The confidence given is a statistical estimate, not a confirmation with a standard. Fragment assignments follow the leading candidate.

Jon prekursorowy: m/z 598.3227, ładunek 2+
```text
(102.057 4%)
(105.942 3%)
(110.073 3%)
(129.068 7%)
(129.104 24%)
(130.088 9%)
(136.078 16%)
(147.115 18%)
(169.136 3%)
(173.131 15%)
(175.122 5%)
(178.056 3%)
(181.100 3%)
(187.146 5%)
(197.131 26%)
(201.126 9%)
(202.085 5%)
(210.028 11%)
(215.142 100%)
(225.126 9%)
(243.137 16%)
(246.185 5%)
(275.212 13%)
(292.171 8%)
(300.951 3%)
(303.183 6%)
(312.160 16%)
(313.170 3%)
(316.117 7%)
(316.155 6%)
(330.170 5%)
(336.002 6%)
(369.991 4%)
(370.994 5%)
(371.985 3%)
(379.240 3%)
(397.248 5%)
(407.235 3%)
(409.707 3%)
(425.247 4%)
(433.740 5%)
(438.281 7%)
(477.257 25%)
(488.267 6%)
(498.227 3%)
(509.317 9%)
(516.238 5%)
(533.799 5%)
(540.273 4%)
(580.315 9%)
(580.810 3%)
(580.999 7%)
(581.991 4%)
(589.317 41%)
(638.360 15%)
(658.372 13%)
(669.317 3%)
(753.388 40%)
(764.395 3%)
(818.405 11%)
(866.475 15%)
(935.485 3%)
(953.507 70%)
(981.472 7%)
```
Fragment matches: a1 (102.057), y1-H2O (129.104), y1-NH3 (130.088), Imm-Y (136.078), y1 (147.115), IS-CO internal (173.131), IS internal (201.126), a2 (215.142), b2-H2O (225.126), b2 (243.137), y2 (275.212), YK internal (292.171), b3-H2O (312.160), DEA internal (316.117), SLD internal (316.155), b3 (330.170), b4-H2O (425.247), y7++ (433.740), y3 (438.281), y8++ (477.257), y4 (509.317), y9++ (533.799), b5-H2O (540.273), precursor-H2O++ (589.317), y5 (638.360), b6-H2O (669.317), y6 (753.388), y7 (866.475), y8 (953.507)
Top candidate: EISLDEAYKK (confidence 99%)
PTMs: none | Theoretical neutral mass: 1194.6132 Da | Cleavages seen: 9 of 9 | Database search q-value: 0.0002 | Measured neutral mass: 1194.631 Da

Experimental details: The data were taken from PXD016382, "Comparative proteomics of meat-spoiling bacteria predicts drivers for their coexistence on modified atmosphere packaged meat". Sample conditions: material: bacterial cells; medium: meat simulation medium; time: exponential growth phase. Proteins were cut into peptides with trypsin. Instrument: Q Exactive HF-X (fragmentation by HCD).